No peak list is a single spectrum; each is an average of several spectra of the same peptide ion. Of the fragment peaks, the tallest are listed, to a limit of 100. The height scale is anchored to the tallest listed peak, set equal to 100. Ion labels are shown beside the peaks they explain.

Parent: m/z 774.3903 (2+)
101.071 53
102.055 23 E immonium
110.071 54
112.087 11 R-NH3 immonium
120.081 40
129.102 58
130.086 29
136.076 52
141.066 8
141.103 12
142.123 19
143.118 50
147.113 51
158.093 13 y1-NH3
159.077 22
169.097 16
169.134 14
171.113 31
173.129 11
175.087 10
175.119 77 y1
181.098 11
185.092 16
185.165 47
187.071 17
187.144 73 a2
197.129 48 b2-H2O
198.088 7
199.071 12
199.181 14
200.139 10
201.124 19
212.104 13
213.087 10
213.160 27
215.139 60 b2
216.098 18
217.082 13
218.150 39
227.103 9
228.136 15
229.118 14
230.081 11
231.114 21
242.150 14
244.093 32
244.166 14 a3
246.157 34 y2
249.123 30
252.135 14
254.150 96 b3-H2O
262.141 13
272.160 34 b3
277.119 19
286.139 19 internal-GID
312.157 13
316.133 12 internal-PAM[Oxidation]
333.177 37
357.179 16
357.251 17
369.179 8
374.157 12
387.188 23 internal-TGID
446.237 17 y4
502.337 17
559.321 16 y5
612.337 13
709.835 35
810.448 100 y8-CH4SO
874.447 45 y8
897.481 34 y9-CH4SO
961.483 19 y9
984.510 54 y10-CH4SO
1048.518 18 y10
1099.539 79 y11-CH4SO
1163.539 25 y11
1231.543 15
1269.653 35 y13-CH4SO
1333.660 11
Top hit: ITGIDSSPAM[Oxidation]IAEAR
Confidence: 99%
Modified residues: oxidation on M10; Molecular formula: C64H110N18O24S; Share of listed intensity explained: 45%; Protein match: Trans-aconitate 2-methyltransferase (tam, P76145); Position in protein: 58-72; Order not fixed by the main ion series: I1-T2, P8-M10, A12-E13

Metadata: The specimen is from Escherichia coli. Fragmentation mode: HCD.